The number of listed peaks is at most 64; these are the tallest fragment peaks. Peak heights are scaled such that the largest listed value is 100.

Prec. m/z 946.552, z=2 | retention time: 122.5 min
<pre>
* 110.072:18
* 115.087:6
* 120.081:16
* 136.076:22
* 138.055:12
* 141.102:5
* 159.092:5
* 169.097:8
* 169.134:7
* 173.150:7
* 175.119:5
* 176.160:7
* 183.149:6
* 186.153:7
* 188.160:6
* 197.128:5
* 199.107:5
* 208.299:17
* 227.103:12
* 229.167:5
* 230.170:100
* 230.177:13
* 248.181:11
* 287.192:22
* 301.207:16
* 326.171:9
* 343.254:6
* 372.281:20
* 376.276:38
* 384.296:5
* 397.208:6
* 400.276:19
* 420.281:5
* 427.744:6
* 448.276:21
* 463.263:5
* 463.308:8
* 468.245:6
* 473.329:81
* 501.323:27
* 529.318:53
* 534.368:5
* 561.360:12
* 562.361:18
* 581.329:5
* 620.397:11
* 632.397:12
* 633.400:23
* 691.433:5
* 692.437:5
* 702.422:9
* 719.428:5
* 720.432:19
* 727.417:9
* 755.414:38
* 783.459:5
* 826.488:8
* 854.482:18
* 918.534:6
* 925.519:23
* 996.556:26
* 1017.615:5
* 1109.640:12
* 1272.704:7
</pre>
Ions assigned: y(1)+ at 376.276 | y(2)+ at 473.329 | y(3)+ at 620.397 | y(4)+ at 783.459 | b(1)+ at 287.192 | b(2)+ at 400.276 | b(3)+ at 529.318 | b(5)+ at 755.414 | b(6)+ at 854.482 | b(7)+ at 925.519 | b(8)+ at 996.556 | b(9)+ at 1109.640 | b(10)+ at 1272.704 | a(2)+ at 372.281 | a(3)+ at 501.323 | a(5)+ at 727.417 | a(6)+ at 826.488 | int EP-CO at 199.107 | int EP at 227.103 | int PEV at 326.171 | int PEVA at 397.208 | int PEVAA at 468.245 | int PEVAAL at 581.329 | imm(F) at 120.081 | imm(Y) at 136.076 | intact tag at 230.170
Sequence: (+229.16)-GLEPEVAALYFPK(+229.16)
ID confidence: high
Mods: a TMT 6/10/11-plex tag on the N-terminus and a TMT 6/10/11-plex tag on K13 | Elemental formula: C85[13C]8H144N16[15N]2O23 | Theoretical neutral mass: 1891.0861 Da | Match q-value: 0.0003 | From protein: Phosphatidate phosphatase LPIN2 (LPIN2, Q92539) | Residues: 410-422 | Organism: Homo sapiens | Neutral mass: 1891.089 Da | Order not fixed by the main ion series: P4-E5

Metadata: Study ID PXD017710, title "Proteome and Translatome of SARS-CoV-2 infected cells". Organism(s): Homo sapiens. The digest was prepared with trypsin. Instrument used: Q Exactive HF. Fragmentation used: HCD.